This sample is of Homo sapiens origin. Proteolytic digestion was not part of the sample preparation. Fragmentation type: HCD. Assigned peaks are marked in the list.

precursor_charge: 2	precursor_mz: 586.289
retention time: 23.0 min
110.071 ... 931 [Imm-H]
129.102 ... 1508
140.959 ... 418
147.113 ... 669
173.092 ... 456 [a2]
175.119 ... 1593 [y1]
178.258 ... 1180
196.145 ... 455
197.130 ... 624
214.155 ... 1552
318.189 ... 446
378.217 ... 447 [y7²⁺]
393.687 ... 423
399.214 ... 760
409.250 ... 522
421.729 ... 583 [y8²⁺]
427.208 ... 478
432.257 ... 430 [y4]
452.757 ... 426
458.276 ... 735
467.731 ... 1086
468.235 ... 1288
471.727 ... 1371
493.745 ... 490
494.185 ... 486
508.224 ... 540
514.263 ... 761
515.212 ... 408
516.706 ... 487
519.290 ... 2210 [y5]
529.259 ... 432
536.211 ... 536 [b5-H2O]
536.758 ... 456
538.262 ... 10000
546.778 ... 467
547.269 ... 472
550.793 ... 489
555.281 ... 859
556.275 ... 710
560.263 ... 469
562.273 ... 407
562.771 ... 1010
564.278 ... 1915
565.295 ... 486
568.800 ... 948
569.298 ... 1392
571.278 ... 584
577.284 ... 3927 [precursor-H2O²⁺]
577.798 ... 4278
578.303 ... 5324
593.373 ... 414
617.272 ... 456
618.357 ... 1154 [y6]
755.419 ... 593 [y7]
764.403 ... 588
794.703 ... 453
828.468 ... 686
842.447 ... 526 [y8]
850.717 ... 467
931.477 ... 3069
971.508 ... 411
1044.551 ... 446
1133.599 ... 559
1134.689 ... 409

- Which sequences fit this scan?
  EAESHVSGISR
Match probability: 99%

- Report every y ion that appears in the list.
  y1, y4, y5, y6, y7 and y8.

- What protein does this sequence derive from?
  Deoxynucleotidyltransferase terminal-interacting protein 2 (DNTTIP2, Q5QJE6), residues 142 to 152.

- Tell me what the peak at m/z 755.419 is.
  m/z 755.419: y7, the last 7 residues (HVSGISR), charge 1+.